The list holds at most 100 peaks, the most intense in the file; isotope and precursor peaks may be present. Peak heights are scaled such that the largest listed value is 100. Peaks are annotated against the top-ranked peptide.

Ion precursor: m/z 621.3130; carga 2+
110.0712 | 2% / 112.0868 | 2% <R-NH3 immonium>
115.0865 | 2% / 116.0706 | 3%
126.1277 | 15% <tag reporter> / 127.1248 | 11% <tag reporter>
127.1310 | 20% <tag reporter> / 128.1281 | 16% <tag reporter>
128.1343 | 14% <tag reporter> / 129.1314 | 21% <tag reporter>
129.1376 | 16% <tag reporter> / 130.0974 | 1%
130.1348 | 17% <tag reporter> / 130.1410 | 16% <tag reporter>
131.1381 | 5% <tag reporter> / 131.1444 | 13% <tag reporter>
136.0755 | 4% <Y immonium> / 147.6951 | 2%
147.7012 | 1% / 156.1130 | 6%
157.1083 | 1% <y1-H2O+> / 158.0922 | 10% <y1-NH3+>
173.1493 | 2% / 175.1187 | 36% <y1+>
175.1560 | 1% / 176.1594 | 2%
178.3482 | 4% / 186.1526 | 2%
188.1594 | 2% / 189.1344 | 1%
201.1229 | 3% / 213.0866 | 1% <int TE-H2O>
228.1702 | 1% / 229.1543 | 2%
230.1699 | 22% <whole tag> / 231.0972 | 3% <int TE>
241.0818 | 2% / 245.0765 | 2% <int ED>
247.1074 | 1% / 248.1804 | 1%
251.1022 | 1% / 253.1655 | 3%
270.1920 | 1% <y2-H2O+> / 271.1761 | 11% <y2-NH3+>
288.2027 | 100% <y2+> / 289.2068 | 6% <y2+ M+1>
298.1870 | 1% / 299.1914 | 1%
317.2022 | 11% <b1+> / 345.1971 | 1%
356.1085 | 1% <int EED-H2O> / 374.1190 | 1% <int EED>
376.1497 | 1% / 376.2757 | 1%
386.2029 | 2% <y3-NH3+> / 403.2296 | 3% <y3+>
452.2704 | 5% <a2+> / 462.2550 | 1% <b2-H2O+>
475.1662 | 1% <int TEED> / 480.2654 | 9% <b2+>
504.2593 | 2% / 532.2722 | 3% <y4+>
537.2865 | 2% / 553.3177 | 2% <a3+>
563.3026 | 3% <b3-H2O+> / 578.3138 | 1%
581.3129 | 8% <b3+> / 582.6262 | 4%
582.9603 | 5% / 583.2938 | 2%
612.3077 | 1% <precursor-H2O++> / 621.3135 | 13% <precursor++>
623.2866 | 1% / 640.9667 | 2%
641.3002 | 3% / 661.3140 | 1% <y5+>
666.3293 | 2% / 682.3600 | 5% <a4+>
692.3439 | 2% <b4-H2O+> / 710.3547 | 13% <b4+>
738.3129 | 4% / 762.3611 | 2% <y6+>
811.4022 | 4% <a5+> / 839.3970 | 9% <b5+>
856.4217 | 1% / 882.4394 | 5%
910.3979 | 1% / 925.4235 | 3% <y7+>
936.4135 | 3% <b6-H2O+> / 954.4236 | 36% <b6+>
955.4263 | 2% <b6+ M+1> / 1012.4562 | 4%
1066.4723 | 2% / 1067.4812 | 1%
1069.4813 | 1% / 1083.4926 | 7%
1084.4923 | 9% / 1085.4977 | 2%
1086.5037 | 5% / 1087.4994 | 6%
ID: (tmt)-SYTEEDLR
Confidence in the match: 99%
Mass error: -1.9 ppm
Backbone bonds with an ion: 7 of 7
Measured neutral mass: 1240.611 Da
Stretches of unproven order: none

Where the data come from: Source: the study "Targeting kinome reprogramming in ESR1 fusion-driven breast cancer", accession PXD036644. Species in the dataset: Homo sapiens and Mus musculus. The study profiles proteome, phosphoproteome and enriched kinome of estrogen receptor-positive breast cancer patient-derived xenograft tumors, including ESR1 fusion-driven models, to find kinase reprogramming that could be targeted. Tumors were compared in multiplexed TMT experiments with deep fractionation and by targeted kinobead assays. Conditions of this sample: material: patient-derived xenograft tumor; clinical group: ER-positive breast cancer; fraction: 05. Protease for the digest: trypsin. Mass spectrometer: LTQ Orbitrap. Fragmentation method: HCD.